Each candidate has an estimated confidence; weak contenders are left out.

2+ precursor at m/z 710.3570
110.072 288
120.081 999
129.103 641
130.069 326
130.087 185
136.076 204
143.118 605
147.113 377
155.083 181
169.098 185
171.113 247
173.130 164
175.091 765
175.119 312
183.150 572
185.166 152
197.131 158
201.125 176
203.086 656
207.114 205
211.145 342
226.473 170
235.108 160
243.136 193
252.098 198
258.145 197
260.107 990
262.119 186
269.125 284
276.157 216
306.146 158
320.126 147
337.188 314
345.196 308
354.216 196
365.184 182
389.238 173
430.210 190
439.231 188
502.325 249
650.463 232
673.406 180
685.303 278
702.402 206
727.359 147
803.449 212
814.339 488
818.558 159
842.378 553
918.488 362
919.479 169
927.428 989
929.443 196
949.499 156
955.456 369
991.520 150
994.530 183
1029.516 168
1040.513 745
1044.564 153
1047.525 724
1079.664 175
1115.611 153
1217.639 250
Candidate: MAGIEDTAELLEK (0.99)
PTMs: none
Elemental formula: C60H102N14O23S
Monoisotopic mass: 1418.6963 Da
Mass error: +2.2 ppm
Explained intensity: 32%
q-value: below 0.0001
Neutral mass: 1418.699 Da
Assignments:
129.103  y1-H2O
130.087  y1-NH3
147.113  y1
175.091  a2
203.086  b2
258.145  y2-H2O
260.107  b3
276.157  y2
389.238  y3
502.325  y4
702.402  y6
803.449  y7
918.488  y8
1029.516  y9-H2O
1047.525  y9
1217.639  y11

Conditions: Digestion enzyme: trypsin. Fragmented by HCD.